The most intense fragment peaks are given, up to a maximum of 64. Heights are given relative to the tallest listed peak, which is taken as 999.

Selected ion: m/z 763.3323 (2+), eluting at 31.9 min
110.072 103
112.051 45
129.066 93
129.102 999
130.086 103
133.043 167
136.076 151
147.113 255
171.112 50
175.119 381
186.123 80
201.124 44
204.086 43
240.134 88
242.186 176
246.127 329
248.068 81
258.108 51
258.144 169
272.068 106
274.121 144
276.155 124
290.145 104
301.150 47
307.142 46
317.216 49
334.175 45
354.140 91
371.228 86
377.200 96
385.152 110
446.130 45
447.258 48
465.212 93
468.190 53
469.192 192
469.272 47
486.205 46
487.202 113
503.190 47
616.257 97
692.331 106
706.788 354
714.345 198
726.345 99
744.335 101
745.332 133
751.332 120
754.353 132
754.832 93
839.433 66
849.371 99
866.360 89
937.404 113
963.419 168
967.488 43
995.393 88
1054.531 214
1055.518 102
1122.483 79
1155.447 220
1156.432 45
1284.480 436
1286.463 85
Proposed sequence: IKEC[+57.0215]EDAFNEDR
Match confidence: high
Formula: C62H96N18O25S; Theoretical neutral mass: 1524.6515 Da; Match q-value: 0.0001; Protein: Sperm tail domain-containing protein (GL50803_0016237, A8BRG3); Protein's organism: Giardia intestinalis; Precursor neutral mass: 1524.650 Da
Peak assignments: imm C(cam) = 133.04, y1 = 175.12, b2 = 242.19, y2 = 290.15, b3 = 371.23, y11^2 = 706.79, y6 = 751.33, prec-NH3^2 = 754.83, y7 = 866.36, y8 = 995.39, y9 = 1155.45, y10 = 1284.48

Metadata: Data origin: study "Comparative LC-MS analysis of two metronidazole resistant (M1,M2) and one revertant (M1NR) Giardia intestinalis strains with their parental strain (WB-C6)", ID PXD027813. The sample was prepared from Giardia lamblia ATCC 50803. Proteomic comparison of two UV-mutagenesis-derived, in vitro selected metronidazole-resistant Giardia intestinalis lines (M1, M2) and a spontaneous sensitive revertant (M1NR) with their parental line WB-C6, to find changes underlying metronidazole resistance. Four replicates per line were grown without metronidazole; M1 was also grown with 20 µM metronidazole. Recorded for this sample: material: trophozoite cells; medium: TYI-S-33; strain: WB-C6; genotype: parental, metronidazole sensitive. Proteolytic enzyme: trypsin. Mass spectrometer Q Exactive Plus, fragmentation HCD.